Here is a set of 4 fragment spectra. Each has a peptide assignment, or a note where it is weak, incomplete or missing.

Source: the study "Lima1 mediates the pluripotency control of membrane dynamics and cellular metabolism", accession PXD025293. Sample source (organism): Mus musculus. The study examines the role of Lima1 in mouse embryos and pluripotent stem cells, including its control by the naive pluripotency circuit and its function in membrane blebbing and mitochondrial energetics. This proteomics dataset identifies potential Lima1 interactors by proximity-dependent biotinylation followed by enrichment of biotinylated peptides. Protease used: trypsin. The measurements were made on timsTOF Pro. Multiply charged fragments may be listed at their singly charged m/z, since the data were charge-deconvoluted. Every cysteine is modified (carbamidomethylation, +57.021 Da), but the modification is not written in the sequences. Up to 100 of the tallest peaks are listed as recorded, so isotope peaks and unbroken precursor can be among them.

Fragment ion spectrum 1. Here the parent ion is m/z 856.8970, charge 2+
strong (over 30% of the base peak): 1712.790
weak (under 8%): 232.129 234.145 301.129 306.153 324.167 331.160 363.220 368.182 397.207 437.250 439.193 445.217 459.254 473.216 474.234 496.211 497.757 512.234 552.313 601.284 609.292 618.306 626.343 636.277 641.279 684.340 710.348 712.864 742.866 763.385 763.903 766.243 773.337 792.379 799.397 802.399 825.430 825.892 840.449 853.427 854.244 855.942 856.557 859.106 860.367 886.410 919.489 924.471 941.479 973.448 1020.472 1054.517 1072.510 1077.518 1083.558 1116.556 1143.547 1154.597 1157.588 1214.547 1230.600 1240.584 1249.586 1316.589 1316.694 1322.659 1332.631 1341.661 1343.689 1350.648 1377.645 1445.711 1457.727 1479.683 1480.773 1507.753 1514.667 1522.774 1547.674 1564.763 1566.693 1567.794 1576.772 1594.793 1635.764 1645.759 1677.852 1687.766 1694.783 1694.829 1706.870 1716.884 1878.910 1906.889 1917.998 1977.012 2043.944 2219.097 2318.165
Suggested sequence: FSTHYHSLVEDYSK (0.90)
Modified residues: none
Mass error: -2.8 ppm
Bond coverage: 11 of 13
Observed mass: 1711.779 Da
Termini: one end was not made by the enzyme
Ion assignments: [(234.15, "y2"), (397.21, "y3"), (512.23, "y4"), (641.28, "y5"), (853.43, "y7"), (1077.52, "y9"), (1240.58, "y10"), (1377.65, "y11"), (473.22, "b4"), (636.28, "b5"), (773.34, "b6"), (860.37, "b7"), (973.45, "b8"), (1072.51, "b9"), (601.28, "b10^2+"), (1316.59, "b11"), (1566.69, "b13"), (1054.52, "b9-H2O"), (445.22, "a4"), (1712.79, "precursor")]

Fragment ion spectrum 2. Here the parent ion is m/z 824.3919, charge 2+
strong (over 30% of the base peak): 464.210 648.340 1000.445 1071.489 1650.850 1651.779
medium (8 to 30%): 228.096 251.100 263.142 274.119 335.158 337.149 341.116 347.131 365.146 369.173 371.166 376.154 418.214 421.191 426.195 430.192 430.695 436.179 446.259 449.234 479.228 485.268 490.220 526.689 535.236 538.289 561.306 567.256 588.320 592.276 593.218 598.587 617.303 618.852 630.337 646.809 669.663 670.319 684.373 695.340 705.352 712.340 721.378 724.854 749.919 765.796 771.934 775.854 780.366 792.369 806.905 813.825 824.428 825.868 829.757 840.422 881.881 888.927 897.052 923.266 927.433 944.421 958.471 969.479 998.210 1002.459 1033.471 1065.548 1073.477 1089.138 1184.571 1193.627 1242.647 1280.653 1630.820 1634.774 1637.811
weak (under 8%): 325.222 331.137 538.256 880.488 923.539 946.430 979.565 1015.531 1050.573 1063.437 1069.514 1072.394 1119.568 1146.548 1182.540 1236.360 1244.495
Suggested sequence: NSYVIAGYYQANER (0.99)
Modified residues: none
Mass error: +0.2 ppm
Bond coverage: 7 of 13
Observed mass: 1646.769 Da
Termini: one end was not made by the enzyme
Ion assignments: [(617.30, "y5"), (780.37, "y6"), (1000.45, "y8"), (1071.49, "y9"), (1184.57, "y10"), (365.15, "b3"), (464.21, "b4"), (648.34, "b6"), (705.35, "b7"), (347.13, "b3-H2O"), (630.34, "b6-H2O"), (337.15, "a3")]

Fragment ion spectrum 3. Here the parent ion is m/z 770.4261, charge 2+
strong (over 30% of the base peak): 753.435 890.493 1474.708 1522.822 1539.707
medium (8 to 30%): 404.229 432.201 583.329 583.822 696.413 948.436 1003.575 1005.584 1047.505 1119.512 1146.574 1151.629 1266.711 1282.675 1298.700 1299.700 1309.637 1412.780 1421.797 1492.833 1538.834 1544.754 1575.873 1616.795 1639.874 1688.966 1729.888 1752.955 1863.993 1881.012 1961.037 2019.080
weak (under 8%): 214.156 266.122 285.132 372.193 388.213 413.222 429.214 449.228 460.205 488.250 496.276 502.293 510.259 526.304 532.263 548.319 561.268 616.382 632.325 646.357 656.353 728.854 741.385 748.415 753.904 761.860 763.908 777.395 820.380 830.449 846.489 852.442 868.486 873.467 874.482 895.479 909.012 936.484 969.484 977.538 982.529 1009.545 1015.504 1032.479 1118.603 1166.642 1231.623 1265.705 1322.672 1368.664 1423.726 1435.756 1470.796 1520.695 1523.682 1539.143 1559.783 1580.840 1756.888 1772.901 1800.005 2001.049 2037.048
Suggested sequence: QIFGLNNHLVWAK (0.45)
Observed mass: 1538.838 Da
Ion assignments: [(404.23, "y3"), (616.38, "y5"), (753.44, "y6"), (1151.63, "y10"), (1298.70, "y11"), (372.19, "b3-NH3"), (429.21, "b4-NH3"), (1118.60, "b10-H2O"), (214.16, "a2"), (1299.70, "y11 isotope")]

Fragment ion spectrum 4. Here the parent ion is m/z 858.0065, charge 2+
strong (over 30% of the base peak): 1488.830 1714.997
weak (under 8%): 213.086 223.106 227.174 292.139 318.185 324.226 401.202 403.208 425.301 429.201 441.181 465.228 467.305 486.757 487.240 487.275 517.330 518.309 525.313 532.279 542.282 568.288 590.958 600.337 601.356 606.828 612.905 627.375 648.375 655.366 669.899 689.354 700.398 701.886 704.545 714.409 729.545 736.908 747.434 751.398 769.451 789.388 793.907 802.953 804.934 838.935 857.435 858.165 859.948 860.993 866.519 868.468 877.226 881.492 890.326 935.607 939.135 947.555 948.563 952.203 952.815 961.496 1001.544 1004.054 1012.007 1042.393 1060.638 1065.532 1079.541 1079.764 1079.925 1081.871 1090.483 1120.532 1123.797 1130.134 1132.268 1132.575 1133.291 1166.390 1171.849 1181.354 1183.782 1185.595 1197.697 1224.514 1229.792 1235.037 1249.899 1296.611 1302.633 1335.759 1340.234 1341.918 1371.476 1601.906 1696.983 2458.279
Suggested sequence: LLPGHHLVTVMLSGIK (0.90)
Modified residues: none
Mass error: +1.2 ppm
Bond coverage: 9 of 15
Observed mass: 1713.998 Da
Termini: one end was not made by the enzyme
Ion assignments: [(517.33, "y5"), (648.38, "y6"), (747.43, "y7"), (947.56, "y9"), (1060.64, "y10"), (1197.70, "y11"), (1488.83, "y14"), (1601.91, "y15"), (227.17, "b2"), (324.23, "b3"), (518.31, "b5"), (655.37, "b6"), (525.31, "b10-H2O^2+"), (1715.00, "precursor"), (292.14, "int(PGH)"), (487.28, "int(HHLV)"), (542.28, "int(PGHHL)"), (948.56, "y9 isotope")]